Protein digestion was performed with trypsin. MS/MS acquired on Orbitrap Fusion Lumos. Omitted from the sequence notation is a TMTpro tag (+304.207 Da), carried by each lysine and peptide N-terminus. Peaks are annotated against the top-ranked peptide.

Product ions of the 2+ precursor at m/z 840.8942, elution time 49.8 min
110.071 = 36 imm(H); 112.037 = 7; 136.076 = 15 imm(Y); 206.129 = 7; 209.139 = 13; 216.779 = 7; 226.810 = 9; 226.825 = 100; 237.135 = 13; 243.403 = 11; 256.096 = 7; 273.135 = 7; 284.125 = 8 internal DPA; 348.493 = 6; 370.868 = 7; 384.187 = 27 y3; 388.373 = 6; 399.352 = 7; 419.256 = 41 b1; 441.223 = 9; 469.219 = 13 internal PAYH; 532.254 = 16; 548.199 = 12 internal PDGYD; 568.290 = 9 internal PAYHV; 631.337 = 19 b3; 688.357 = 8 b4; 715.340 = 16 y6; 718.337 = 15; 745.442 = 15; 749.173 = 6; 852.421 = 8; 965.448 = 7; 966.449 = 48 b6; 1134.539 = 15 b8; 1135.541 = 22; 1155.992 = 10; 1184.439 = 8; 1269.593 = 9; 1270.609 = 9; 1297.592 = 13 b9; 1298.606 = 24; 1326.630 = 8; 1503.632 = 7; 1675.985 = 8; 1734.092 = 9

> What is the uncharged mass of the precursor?
1679.774 Da, from (m/z − 1.00728) × 2.

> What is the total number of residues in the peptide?
Peptide length = 12 residues.

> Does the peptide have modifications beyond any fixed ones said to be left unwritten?
No, none to report.

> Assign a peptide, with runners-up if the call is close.
NPDGYDPAYHVE (99%)

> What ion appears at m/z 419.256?
The ion b1 gives the peak at m/z 419.256; it corresponds to the first residue (N), charge 1+.